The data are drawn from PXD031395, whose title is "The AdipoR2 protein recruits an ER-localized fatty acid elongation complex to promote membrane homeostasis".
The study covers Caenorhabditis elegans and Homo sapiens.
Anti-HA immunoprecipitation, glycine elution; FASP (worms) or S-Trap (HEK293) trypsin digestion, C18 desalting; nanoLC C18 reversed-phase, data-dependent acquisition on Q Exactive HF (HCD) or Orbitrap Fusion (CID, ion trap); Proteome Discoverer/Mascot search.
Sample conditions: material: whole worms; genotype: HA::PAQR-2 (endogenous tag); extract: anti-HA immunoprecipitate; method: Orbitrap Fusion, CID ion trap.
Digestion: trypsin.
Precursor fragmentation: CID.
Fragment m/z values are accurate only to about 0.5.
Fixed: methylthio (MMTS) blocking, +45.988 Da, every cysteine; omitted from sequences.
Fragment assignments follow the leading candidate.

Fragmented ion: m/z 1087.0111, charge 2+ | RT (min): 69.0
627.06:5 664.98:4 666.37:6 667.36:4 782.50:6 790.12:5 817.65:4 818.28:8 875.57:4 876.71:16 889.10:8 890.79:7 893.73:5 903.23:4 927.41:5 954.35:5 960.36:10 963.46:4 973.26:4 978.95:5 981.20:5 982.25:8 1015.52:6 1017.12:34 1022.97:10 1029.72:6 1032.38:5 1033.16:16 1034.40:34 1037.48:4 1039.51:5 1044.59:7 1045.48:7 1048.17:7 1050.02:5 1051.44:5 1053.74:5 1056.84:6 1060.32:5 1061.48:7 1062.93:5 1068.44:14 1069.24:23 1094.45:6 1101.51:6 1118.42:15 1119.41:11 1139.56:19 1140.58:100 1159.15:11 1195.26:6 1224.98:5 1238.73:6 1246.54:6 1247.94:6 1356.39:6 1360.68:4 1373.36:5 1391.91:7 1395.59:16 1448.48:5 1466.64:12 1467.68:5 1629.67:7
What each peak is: y7 (818.28), y9 (960.36), y10 (1061.48), y11 (1118.42), y13 (1246.54), y14 (1395.59), y15 (1466.64), y16 (1629.67), b8 (927.41), y11-17 (1101.51), y15-18 (1448.48), b10-18 (1037.48), b11-18 (1094.45), y11 iso1 (1119.41), y15 iso1 (1467.68)
Candidate: LTESIYACGAGTAADLDQVTK
Probability correct: 90%
PTMs: only the fixed ones
Monoisotopic mass: 2172.0079 Da
Explained intensity: 20%
Measured neutral mass: 2172.008 Da